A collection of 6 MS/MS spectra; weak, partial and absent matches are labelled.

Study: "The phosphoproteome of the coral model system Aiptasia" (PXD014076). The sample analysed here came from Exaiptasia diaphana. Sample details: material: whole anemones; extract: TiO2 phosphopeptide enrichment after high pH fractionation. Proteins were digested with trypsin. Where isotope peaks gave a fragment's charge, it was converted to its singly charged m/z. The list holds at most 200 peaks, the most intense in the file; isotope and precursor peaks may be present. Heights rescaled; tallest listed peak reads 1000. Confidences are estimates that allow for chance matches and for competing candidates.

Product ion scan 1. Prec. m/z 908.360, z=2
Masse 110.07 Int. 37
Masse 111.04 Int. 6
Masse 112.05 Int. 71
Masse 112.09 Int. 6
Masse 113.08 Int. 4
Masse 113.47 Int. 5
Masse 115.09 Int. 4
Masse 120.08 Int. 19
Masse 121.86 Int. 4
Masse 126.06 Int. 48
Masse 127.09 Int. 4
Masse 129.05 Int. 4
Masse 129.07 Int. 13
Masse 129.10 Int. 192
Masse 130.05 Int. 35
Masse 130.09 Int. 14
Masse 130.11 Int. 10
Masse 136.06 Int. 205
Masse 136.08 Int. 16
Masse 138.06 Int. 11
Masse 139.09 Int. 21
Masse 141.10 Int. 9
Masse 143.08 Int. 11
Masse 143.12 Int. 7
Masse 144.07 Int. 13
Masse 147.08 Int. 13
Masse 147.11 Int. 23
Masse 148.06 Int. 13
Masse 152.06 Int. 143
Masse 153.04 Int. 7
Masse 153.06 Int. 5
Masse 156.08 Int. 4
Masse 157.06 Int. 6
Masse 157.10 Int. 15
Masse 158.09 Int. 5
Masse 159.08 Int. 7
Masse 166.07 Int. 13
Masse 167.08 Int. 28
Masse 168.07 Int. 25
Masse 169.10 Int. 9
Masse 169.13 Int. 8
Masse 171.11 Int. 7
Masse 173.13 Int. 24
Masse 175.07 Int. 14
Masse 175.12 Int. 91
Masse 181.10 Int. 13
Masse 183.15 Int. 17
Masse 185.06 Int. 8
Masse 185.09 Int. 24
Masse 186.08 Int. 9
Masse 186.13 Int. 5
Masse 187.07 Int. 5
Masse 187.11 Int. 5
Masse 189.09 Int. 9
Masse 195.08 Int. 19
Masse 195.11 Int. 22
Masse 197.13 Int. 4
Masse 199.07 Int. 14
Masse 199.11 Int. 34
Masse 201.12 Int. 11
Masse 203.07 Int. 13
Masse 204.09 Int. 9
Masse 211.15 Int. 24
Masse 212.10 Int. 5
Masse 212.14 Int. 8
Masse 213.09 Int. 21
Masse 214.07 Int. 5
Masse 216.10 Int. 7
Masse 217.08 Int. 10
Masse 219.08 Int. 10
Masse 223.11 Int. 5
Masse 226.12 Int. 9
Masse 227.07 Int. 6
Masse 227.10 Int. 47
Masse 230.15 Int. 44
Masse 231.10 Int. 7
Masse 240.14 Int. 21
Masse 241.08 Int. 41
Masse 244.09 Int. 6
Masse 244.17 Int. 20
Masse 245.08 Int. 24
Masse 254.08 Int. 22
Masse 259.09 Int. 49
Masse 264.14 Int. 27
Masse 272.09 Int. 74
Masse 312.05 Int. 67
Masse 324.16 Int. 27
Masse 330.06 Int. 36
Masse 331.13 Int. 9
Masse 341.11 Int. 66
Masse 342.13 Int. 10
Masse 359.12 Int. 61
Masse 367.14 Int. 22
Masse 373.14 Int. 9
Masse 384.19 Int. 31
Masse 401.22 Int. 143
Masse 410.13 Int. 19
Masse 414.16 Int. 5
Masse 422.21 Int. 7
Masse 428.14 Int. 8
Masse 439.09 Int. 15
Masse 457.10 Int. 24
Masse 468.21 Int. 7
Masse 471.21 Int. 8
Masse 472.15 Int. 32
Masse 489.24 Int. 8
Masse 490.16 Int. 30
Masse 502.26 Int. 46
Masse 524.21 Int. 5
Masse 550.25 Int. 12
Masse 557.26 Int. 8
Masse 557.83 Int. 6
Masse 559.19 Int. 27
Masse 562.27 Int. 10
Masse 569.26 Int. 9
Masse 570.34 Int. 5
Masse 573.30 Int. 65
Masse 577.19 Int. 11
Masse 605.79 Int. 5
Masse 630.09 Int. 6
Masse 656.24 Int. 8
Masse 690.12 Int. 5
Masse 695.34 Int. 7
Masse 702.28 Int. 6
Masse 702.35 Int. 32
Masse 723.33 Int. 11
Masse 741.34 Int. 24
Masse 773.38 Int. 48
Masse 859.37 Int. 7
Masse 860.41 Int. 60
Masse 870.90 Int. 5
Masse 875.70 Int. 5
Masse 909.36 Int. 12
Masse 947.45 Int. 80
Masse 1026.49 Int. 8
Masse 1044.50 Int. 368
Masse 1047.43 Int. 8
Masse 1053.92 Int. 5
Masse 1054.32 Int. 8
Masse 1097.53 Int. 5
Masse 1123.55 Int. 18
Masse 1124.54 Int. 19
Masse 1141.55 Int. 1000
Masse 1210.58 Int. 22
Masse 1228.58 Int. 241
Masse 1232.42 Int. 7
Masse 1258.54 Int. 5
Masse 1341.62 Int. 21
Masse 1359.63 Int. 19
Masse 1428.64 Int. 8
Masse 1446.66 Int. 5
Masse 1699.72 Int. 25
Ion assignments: 175.12 -> y1, 401.22 -> y3, 502.26 -> y4, 573.30 -> y5, 702.35 -> y6, 773.38 -> y7, 860.41 -> y8, 947.45 -> y9, 1044.50 -> y10, 1141.55 -> y11, 1228.58 -> y12, 1359.63 -> y13, 175.07 -> b2, 457.10 -> b4, 158.09 -> y1-NH3, 384.19 -> y3-NH3, 1026.49 -> y10-H2O, 1123.55 -> y11-H2O, 562.27 -> y11-H2O++, 1210.58 -> y12-H2O, 605.79 -> y12-H2O++, 1341.62 -> y13-H2O, 1428.64 -> y14-H3PO4, 157.06 -> b2-H2O, 272.09 -> b3-H2O, 359.12 -> b4-H3PO4, 439.09 -> b4-H2O, 490.16 -> b5-H3PO4, 577.19 -> b6-H3PO4, 147.08 -> a2, 859.37 -> precursor-H3PO4++, 157.10 -> internal-SP-CO, 159.08 -> internal-SA, 167.08 -> internal-SP-H2O, 171.11 -> internal-TP-CO, 181.10 -> internal-TP-H2O, 185.06 -> internal-SD-H2O, 185.09 -> internal-SP, 195.11 -> internal-PP, 199.11 -> internal-TP, 203.07 -> internal-SD, 219.08 -> internal-MS, 227.10 -> internal-PE, 569.26 -> internal-PPSSAE, 112.09 -> R-NH3 immonium, 1124.54 -> y11-H2O 13C
Best candidate: SSDS[Phospho]MSPPSSAEATPER
Confidence: favoured, 70%
Close rivals: SS[Phospho]DSMSPPSSAEATPER (outside chance, 15%); S[Phospho]SDSMSPPSSAEATPER (outside chance, 10%)
These differ only in where the modification sits.

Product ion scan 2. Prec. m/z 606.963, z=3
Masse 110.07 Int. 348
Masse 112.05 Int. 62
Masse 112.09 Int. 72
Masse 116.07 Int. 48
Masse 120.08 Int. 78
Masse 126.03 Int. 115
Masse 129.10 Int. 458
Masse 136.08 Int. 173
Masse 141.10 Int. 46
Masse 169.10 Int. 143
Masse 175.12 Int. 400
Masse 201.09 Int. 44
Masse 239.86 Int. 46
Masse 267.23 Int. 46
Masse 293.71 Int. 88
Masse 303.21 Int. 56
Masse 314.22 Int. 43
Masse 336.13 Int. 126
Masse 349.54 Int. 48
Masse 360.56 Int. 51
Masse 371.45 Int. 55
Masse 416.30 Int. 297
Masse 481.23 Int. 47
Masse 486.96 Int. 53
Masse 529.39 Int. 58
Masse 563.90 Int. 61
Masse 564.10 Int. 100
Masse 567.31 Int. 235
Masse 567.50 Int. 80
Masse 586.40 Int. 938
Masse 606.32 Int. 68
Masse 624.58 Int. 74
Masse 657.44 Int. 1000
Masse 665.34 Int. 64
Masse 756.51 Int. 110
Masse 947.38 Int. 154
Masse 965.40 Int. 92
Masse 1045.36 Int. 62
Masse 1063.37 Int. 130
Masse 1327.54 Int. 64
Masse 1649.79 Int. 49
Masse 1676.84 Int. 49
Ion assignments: 175.12 -> y1, 303.21 -> y2, 416.30 -> y3, 529.39 -> y4, 586.40 -> y5, 293.71 -> y5++, 657.44 -> y6, 756.51 -> y7, 1063.37 -> b10, 336.13 -> b3-H2O, 965.40 -> b10-H3PO4, 1045.36 -> b10-H2O, 110.07 -> H immonium, 112.09 -> R-NH3 immonium
Best candidate: ESHVS[Phospho]PSSGDVAGILKR
Confidence: uncertain, 50%
Close rivals: ESHVSPS[Phospho]SGDVAGILKR (outside chance, 15%); ESHVSPSS[Phospho]GDVAGILKR (outside chance, 15%); ES[Phospho]HVSPSSGDVAGILKR (outside chance, 10%)
These differ only in where the modification sits.

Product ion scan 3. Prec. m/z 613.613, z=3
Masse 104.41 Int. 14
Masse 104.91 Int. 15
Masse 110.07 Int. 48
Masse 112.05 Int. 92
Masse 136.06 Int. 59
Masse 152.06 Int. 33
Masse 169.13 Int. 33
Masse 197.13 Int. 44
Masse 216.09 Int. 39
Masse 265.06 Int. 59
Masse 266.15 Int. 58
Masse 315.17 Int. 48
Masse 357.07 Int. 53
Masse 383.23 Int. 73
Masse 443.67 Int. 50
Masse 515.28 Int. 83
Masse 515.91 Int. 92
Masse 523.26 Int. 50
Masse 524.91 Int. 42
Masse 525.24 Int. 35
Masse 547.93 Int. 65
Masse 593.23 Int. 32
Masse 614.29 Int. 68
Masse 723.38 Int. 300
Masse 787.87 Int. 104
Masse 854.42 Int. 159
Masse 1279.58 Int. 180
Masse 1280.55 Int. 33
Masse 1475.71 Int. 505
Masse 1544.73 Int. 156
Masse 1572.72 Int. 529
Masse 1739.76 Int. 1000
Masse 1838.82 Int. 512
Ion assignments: 523.26 -> y4, 723.38 -> y6, 854.42 -> y7, 1279.58 -> y11, 1475.71 -> y13, 1739.76 -> y15, 197.13 -> b2, 1544.73 -> y14-H3PO4, 266.15 -> b3-H3PO4, 593.23 -> b11-H2O++, 169.13 -> a2, 1838.82 -> precursor, 265.06 -> internal-PS[Phospho], 315.17 -> internal-ISN, 110.07 -> H immonium
Best candidate: VPS[Phospho]PVNSSHMSISNFR
Confidence: probable, 90%

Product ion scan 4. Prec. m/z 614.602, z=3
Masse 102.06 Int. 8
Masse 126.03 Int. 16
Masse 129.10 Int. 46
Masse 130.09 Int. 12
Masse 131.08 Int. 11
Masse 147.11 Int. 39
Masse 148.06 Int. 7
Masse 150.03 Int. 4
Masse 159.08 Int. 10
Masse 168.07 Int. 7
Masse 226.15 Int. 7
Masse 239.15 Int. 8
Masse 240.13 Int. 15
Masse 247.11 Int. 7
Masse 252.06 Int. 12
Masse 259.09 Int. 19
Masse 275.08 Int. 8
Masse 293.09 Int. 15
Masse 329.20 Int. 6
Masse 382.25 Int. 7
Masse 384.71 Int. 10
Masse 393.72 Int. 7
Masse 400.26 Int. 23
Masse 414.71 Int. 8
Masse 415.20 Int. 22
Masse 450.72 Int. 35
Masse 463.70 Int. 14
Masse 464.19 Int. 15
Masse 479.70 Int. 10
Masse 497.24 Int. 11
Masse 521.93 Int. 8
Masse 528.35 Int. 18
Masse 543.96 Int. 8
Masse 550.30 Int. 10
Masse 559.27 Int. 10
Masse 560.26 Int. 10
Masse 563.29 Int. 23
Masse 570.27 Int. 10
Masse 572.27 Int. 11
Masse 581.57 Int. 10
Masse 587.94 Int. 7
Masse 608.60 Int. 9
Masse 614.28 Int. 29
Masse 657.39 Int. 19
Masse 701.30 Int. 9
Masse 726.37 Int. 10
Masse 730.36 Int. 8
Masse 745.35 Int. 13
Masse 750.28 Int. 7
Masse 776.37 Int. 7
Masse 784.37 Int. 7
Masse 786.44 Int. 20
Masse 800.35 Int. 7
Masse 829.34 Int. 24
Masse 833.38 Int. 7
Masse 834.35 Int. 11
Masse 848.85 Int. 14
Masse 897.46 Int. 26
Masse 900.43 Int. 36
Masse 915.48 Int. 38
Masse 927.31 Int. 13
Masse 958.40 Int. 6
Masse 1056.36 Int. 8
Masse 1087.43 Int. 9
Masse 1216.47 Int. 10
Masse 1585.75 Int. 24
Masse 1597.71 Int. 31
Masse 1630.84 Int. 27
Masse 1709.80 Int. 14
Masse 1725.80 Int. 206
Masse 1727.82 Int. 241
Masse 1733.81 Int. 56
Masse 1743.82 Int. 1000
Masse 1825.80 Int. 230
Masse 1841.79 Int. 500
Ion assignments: 147.11 -> y1, 400.26 -> y4, 528.35 -> y5, 657.39 -> y6, 329.20 -> y6++, 786.44 -> y7, 393.72 -> y7++, 915.48 -> y8, 559.27 -> y10++, 159.08 -> b2, 927.31 -> b8, 1056.36 -> b9, 750.28 -> b13++, 129.10 -> y1-H2O, 130.09 -> y1-NH3, 382.25 -> y4-H2O, 384.71 -> y7-H2O++, 897.46 -> y8-H2O, 1585.75 -> y14-H3PO4, 829.34 -> b8-H3PO4, 958.40 -> b9-H3PO4, 479.70 -> b9-H3PO4++, 1087.43 -> b10-H3PO4, 1216.47 -> b11-H3PO4, 701.30 -> b13-H3PO4++, 1597.71 -> b15-H3PO4, 131.08 -> a2, 608.60 -> precursor-H2O+++, 1841.79 -> precursor, 102.06 -> E immonium
Best candidate: SAERNS[Phospho]SDEEEKGPVK
Confidence: favoured, 70%
Close rivals: S[Phospho]AERNSSDEEEKGPVK (outside chance, 10%); SAERNSS[Phospho]DEEEKGPVK (outside chance, 5%)
These differ only in where the modification sits.

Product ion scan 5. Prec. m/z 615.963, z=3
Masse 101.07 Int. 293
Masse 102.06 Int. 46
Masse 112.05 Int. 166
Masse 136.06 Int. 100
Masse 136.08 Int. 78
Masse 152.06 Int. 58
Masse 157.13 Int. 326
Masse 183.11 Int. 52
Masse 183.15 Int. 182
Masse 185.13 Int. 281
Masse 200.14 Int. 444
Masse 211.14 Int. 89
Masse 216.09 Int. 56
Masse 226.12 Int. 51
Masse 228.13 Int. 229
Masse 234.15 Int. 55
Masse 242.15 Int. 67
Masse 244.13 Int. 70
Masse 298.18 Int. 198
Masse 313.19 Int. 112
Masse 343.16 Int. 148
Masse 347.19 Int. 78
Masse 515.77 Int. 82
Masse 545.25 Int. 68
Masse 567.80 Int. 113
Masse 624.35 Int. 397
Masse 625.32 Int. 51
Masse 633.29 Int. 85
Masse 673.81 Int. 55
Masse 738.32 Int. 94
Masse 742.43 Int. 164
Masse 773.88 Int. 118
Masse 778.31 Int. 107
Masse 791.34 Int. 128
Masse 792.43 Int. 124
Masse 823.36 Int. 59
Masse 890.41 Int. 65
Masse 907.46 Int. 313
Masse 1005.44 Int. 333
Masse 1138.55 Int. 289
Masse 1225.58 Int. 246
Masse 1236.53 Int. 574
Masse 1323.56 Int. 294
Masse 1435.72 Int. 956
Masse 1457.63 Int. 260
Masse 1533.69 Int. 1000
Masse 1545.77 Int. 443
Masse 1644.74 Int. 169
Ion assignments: 1236.53 -> y11, 1323.56 -> y12, 1533.69 -> y14, 185.13 -> b2, 313.19 -> b3, 1138.55 -> y11-H3PO4, 1225.58 -> y12-H3PO4, 1435.72 -> y14-H3PO4, 157.13 -> a2, 183.15 -> internal-PI-CO, 211.14 -> internal-PI, 226.12 -> internal-QP, 228.13 -> internal-LGG, 242.15 -> internal-LQ, 298.18 -> internal-PIS, 343.16 -> internal-DLGG, 101.07 -> Q immonium
Best candidate: ALQPISPDDS[Phospho]PDLGGRK
Confidence: probable, 90%

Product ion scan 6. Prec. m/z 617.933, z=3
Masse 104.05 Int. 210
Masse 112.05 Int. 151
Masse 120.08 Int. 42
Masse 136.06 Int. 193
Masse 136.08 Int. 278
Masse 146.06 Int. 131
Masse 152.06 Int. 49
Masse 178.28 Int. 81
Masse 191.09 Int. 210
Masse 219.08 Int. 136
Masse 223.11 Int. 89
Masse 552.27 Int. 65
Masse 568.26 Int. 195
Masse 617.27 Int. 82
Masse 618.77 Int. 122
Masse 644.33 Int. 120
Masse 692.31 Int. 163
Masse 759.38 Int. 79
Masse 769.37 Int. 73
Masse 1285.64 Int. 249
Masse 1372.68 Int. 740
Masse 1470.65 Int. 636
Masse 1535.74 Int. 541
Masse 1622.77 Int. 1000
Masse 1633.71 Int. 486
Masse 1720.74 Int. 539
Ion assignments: 568.26 -> y9++, 692.31 -> y11++, 1470.65 -> y12, 1633.71 -> y13, 1720.74 -> y14, 219.08 -> b2, 1285.64 -> y11-H3PO4, 1372.68 -> y12-H3PO4, 1535.74 -> y13-H3PO4, 1622.77 -> y14-H3PO4, 191.09 -> a2, 104.05 -> M immonium, 120.08 -> F immonium, 136.08 -> Y immonium
Best candidate: MSYSFTPRPNSQNS[Phospho]R
Confidence: uncertain, 50%
Close rivals: MSYSFTPRPNS[Phospho]QNSR (uncertain, 40%)
These differ only in where the modification sits.